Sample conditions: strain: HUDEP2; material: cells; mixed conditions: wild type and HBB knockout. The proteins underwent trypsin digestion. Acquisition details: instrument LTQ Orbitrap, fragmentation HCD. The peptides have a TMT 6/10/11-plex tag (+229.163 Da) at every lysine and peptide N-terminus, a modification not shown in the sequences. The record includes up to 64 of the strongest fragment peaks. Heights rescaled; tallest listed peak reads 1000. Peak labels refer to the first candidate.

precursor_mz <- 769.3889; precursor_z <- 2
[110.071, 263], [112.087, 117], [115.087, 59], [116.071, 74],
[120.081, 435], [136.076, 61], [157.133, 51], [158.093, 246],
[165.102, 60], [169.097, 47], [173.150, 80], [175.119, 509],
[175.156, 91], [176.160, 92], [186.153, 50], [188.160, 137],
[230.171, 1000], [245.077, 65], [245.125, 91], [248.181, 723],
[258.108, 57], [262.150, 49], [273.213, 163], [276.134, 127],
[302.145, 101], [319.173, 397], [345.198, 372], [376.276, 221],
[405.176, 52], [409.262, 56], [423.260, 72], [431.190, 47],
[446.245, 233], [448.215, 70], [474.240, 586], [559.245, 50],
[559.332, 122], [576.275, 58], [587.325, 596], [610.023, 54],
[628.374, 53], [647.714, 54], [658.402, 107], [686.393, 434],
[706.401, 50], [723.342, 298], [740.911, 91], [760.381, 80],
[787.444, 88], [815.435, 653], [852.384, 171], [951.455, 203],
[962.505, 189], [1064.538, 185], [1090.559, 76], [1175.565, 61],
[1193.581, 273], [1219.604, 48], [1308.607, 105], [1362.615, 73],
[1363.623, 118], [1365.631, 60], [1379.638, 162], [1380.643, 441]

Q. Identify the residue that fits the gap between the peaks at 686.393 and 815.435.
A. Difference 129.042, in line with glutamate (E) (residue mass 129.043).

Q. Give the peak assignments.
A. 175.119 y1 +R, 262.150 y2 +S, 319.173 y3 +G, 448.215 y4 +E, 576.275 y5 +Q, 723.342 y6 +F, 852.384 y7 +E, 951.455 y8 +V, 1064.538 y9 +L, 1193.581 y10 +E, 345.198 b1 +D, 474.240 b2 +E, 587.325 b3 +L, 686.393 b4 +V, 815.435 b5 +E, 962.505 b6 +F, 1090.559 b7 +Q, 1219.604 b8 +E, 158.093 y1-NH3, 245.125 y2-NH3, 302.145 y3-NH3, 431.190 y4-NH3, 559.245 y5-NH3, 1175.565 y10-H2O, 446.245 a2, 559.332 a3, 658.402 a4, 787.444 a5, 760.381 precursor-H2O++, 258.108 internal QE, 276.134 internal FQ, 405.176 internal EFQ, 112.087 imm. R-NH3, 120.081 imm. F, 230.171 intact tag

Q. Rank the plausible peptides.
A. DELVEFQEGSR (prob. 99%)

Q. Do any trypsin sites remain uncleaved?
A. No missed sites.

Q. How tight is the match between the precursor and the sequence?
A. By calculation the m/z is 769.3884, which means an error of +0.6 ppm.